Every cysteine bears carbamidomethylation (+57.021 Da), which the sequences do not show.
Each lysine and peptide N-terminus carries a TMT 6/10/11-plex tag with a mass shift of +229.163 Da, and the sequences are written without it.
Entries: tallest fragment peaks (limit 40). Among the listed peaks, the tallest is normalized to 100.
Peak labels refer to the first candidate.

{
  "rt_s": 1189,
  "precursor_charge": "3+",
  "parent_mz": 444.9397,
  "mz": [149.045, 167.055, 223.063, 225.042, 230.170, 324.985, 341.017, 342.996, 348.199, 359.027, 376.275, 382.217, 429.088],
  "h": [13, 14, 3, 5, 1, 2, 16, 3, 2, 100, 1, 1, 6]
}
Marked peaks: [(376.275, "y1+ +K"), (382.217, "b4++"), (230.170, "whole tag")]
Putative peptide: RTFEPPK
Confidence: fairly confident, 90%
Formula: C56[13C]8H103N13[15N]2O15
Calculated monoisotopic mass: 1331.7967 Da
Error: +0.4 ppm
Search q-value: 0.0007
Protein: Acetyl-coenzyme A synthetase (acs, A0ABX6NI47)
Location: 14-20
Organism: Oceanidesulfovibrio marinus
Neutral mass: 1331.797 Da

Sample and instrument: The sample comes from Oceanidesulfovibrio marinus. The sample: run type: fraction series; strain: CS1; material: cells. The proteins had been digested by trypsin. The measurements used Q Exactive Plus as the mass spectrometer and HCD for fragmentation.